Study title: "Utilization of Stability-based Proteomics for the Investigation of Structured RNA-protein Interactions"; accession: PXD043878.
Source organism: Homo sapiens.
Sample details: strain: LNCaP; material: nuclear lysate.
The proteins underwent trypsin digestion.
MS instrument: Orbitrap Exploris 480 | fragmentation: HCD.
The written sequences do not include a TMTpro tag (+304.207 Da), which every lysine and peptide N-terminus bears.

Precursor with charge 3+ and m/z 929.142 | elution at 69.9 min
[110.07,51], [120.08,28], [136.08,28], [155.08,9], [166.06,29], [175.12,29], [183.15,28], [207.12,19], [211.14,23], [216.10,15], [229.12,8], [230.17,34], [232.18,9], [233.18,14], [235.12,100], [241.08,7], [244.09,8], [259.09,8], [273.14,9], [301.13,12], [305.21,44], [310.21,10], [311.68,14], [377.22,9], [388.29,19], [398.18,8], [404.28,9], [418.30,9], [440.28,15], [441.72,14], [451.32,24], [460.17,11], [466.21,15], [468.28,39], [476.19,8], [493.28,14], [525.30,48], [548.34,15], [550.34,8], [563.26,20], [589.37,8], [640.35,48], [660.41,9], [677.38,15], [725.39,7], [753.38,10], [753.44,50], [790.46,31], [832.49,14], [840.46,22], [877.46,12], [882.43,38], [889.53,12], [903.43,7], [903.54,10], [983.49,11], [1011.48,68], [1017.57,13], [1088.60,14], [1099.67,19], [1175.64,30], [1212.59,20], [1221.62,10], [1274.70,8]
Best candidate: GMFLSQEDVEAVSANATAATTVLR 0.99
Mods: only the fixed ones | Molecular formula: C113[13C]7H198N30[15N]2O41S | Share of listed intensity explained: 28% | Bond coverage: 13 of 23 | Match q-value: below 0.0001 | Organism: Homo sapiens | Neutral mass: 2784.404 Da | Residues whose order the peaks leave open: G1-M2, Q6-D8, V9-A11, N15-A16, T17-A18, T20-L23
Interpreted peaks:
175.12 → y1
589.37 → y5
660.41 → y6
832.49 → y8
1017.57 → y10
1088.60 → y11
1175.64 → y12
1274.70 → y13
493.28 → b2
640.35 → b3
753.44 → b4
840.46 → b5
1212.59 → b8
460.17 → internal SQED
120.08 → Imm-F
305.21 → tag ion